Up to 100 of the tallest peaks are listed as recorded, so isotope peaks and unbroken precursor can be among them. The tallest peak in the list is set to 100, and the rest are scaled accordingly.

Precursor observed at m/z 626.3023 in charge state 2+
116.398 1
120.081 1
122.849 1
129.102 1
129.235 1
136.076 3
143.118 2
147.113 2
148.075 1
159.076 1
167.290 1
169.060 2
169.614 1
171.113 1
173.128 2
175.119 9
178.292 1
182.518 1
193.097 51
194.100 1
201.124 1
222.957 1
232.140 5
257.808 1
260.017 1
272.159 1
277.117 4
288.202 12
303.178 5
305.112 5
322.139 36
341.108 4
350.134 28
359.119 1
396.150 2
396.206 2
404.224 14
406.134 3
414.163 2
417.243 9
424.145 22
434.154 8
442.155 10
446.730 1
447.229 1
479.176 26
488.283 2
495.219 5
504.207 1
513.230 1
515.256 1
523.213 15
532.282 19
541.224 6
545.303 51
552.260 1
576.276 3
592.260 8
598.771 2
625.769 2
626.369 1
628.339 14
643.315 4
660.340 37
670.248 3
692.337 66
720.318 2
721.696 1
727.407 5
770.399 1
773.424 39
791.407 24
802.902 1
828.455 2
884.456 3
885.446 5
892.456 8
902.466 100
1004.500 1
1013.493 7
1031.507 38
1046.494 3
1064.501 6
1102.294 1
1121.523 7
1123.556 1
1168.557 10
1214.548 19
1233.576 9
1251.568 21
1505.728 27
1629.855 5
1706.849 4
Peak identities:
175.119: y1
232.140: y2
303.178: y3
404.224: y4
532.282: y5
660.340: y6
773.424: y7
902.466: y8
1031.507: y9
350.134: b2
479.176: b3
592.260: b4
720.318: b5
515.256: y5-NH3
643.315: y6-NH3
884.456: y8-H2O
885.446: y8-NH3
1013.493: y9-H2O
193.097: a1
322.139: a2
136.076: immonium Y
194.100: a1 isotope
Plausible peptides:
#1 (cam)-YEELQQTAGR	very likely, 85%
Error: +0.7 ppm
Bonds covered: 9 of 9
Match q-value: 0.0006
Measured neutral mass: 1250.590 Da
Residues whose order the peaks leave open: none

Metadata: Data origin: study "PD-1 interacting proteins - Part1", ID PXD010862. Biological source: Mus musculus. Proteins were proteolysed with trypsin. Acquired on Orbitrap Fusion Lumos. The peak lists were processed by MaxQuant, which moves fragments of known charge to their 1+ m/z.